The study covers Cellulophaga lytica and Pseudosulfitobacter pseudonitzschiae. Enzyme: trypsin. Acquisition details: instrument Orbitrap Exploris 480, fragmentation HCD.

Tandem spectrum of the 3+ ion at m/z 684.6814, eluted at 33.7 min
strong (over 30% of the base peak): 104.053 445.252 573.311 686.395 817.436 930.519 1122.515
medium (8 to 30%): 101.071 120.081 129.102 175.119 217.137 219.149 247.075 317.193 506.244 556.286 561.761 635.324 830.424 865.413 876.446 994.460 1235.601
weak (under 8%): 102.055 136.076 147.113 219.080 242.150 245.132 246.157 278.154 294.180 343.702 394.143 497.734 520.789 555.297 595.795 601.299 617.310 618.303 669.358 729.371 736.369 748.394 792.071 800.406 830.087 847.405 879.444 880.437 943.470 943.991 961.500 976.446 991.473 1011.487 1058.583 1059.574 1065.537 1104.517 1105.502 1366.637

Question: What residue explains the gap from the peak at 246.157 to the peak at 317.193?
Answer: The gap is 71.036, which matches alanine (A), residue mass 71.037.

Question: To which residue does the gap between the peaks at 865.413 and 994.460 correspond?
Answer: The match is glutamate (E): gap 129.047, residue mass 129.043.

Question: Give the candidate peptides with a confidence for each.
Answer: MDFKLTEEQLMIQQAAR
How sure: almost certain, 99%
Alternatives: none close

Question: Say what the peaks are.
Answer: 101.071 [Q immonium] | 102.055 [E immonium] | 104.053 [M immonium] | 120.081 [F immonium] | 175.119 [y1] | 217.137 [internal-LM-28] | 219.080 [a2] | 242.150 [internal-QL] | 245.132 [internal-LM] | 246.157 [y2] | 247.075 [b2] | 317.193 [y3] | 343.702 [y6^2+] | 394.143 [b3] | 445.252 [y4] | 497.734 [b8^2+] | 556.286 [y5-17] | 561.761 [b9^2+] | 573.311 [y5] | 617.310 [b5-18] | 618.303 [b10^2+] | 635.324 [b5] | 686.395 [y6] | 736.369 [b6] | 800.406 [y7-17] | 817.436 [y7] | 847.405 [b7-18] | 865.413 [b7] | 930.519 [y8] | 976.446 [b8-18] | 994.460 [b8] | 1058.583 [y9] | 1122.515 [b9] | 1235.601 [b10] | 1366.637 [b11]

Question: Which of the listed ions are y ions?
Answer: y1, y2, y3, y4, y5, y6, y7, y8 and y9.

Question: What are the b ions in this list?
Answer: b2, b3, b5, b6, b7, b8, b9, b10 and b11.

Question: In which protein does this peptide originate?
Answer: Cyclohex-1-ene-1-carbonyl-CoA dehydrogenase (Celly_2036, F0RDU7, Cellulophaga lytica), residues 1 to 17.